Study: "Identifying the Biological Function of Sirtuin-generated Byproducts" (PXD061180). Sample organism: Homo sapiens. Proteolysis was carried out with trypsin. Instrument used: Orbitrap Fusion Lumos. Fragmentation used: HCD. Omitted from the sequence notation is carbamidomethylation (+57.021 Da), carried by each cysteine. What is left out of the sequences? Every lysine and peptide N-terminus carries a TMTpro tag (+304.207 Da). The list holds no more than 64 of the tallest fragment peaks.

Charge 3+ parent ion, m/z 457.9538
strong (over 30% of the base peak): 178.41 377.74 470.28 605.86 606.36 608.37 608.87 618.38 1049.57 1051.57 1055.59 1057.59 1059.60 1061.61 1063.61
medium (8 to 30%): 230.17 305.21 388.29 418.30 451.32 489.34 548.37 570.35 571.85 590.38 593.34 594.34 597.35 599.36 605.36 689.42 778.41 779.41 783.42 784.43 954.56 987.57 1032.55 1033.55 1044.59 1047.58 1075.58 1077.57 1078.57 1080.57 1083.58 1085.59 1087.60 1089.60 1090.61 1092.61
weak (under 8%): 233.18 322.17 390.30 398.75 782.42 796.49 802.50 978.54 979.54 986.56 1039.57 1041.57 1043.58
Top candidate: unknown